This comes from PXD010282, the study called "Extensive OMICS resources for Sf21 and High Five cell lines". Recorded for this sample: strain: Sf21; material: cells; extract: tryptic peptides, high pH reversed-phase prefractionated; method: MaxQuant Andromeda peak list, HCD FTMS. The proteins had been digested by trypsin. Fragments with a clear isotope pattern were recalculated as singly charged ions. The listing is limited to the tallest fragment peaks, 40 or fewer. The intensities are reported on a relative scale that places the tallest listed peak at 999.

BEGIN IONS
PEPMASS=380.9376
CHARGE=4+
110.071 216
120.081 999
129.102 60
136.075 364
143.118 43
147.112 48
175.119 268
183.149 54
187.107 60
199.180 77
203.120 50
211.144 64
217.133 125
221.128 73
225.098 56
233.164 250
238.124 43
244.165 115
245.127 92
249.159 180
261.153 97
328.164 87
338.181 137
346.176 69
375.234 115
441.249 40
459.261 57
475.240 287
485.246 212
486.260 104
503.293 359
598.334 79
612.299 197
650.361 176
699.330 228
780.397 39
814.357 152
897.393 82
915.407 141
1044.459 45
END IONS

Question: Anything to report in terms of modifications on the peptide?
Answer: No reportable modification.

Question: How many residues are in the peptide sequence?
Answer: 12 residues long.

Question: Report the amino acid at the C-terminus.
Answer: R = arginine.

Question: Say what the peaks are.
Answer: y1 175.119, y2 338.181, y3 475.240, y3^2 238.124, y4 612.299, y5 699.330, y6 814.357, y7 915.407, b2 211.144, b4 459.261, y7-18 897.393, y8-18 1044.459, b4-18 441.249, a2 183.149, internal PF-28 217.133, internal SH 225.098, internal PF 245.127, internal PFT-18 328.164, internal PFT 346.176, imm H 110.071, imm F 120.081, imm Y 136.075

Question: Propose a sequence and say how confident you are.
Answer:
* LPFTFTDSHHYR (99%)

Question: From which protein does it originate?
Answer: Enhancer of polycomb-like protein (LOC118279527, A0A9R0E411, Spodoptera frugiperda), residues 454 to 465; number of other genes with the same peptide: 1.

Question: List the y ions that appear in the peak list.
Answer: y1, y2, y3, y4, y5, y6 and y7.

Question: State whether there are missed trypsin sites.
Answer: None.